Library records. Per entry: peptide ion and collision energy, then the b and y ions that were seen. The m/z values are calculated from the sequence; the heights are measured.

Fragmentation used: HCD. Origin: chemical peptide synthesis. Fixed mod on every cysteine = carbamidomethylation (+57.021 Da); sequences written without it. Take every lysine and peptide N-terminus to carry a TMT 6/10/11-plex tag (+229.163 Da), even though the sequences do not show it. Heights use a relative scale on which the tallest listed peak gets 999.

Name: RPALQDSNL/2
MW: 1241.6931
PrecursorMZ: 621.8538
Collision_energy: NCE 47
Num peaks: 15
132.10 80 y1
246.14 50 y2
334.23 80 b4(2+)
386.27 340 b1
398.26 340 b5(2+)
455.77 999 b6(2+)
483.32 40 b2
499.29 90 b7(2+)
554.36 100 b3
556.31 40 b8(2+)
667.45 150 b4
795.50 60 b5
910.53 220 b6
997.56 20 b7
1111.61 20 b8

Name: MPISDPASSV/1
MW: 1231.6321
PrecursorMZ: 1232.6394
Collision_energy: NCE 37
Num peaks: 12
205.12 20 y2
292.15 30 y3
361.21 999 b1
458.26 230 b2
460.24 150 y5
571.35 210 b3
658.38 110 b4
773.41 609 b5
870.46 20 b6
872.44 20 y9
941.50 20 b7
1028.53 10 b8

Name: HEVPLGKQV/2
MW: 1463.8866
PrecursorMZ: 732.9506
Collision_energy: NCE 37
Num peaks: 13
367.23 320 b1
496.27 729 b2
595.34 579 b3
603.40 60 y3
610.38 100 b7(2+)
660.42 200 y4
674.41 100 b8(2+)
692.39 30 b4
773.51 60 y5
805.48 60 b5
870.56 999 y6
969.63 200 y7
1098.67 140 y8

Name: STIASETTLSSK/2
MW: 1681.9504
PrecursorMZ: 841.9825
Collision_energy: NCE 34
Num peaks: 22
317.20 579 b1
376.28 490 y1
418.25 999 b2
463.31 609 y2
531.33 899 b3
550.34 899 y3
602.37 759 b4
663.42 370 y4
689.40 310 b5
764.47 340 y5
818.45 450 b6
865.52 460 y6
919.49 240 b7
994.56 180 y7
1020.54 200 b8
1081.59 390 y8
1133.63 140 b9
1152.63 360 y9
1220.66 100 b10
1265.71 90 y10
1307.69 30 b11
1366.76 90 y11

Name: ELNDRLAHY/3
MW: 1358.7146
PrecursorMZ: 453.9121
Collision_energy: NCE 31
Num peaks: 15
182.08 260 y1
319.14 100 y2
330.18 40 y5(2+)
359.21 90 b1
390.18 20 y3
429.24 360 b5(2+)
472.30 80 b2
485.78 210 b6(2+)
501.26 20 y8(2+)
503.26 20 y4
521.30 999 b7(2+)
586.34 20 b3
589.83 370 b8(2+)
701.37 70 b4
1041.59 30 b7

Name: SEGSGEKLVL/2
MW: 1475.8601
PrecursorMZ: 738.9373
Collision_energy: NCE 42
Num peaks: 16
231.17 120 y2
317.20 360 b1
446.24 460 b2
503.27 180 b3
567.31 999 b7(2+)
590.30 220 b4
623.86 559 b8(2+)
647.32 190 b5
673.39 230 b9(2+)
701.51 190 y4
776.36 549 b6
830.55 20 y5
887.58 80 y6
974.61 50 y7
1031.63 120 y8
1160.67 150 y9

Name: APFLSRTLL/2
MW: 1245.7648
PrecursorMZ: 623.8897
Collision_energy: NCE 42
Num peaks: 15
132.10 40 y1
245.19 60 y2
301.21 999 b1
398.26 60 b2
451.28 160 b6(2+)
501.80 50 b7(2+)
502.33 40 y4
545.33 430 b3
558.34 40 b8(2+)
589.37 70 y5
658.41 230 b4
702.45 50 y6
745.44 80 b5
849.52 40 y7
946.57 300 y8

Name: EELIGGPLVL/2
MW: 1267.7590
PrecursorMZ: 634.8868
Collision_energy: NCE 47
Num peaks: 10
132.10 20 y1
231.17 50 y2
359.21 170 b1
488.26 649 b2
601.34 999 b3
668.43 10 y7
714.42 230 b4
771.45 410 b5
828.47 849 b6
925.52 30 b7